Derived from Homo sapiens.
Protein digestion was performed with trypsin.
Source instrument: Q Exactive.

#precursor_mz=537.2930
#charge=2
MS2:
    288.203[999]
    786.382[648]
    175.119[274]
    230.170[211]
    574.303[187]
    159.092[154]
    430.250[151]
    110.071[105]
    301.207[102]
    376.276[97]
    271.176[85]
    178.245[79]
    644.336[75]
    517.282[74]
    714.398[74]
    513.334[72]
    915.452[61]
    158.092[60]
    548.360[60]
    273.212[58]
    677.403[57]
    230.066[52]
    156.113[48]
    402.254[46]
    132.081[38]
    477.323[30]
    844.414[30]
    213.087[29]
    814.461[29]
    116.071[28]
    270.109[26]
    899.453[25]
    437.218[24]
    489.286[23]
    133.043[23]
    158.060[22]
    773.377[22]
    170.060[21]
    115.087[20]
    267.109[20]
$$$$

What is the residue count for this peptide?
Length: 8 residues.

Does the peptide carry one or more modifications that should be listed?
Reportable modification: yes; a TMT 6/10/11-plex tag on the N-terminus.

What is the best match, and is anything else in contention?
[TMT6plex]-AESGPDLR 99%

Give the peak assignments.
288.203 y2
786.382 b6
175.119 y1
230.170 cleaved tag
574.303 b4
430.250 b2
301.207 b1
271.176 y2-17
644.336 y6
517.282 b3
158.092 y1-17
273.212 a1
402.254 a2
213.087 internal PD
270.109 internal GPD
489.286 a3
773.377 y7

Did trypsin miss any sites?
There are none.

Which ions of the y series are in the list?
y1, y2, y6 and y7.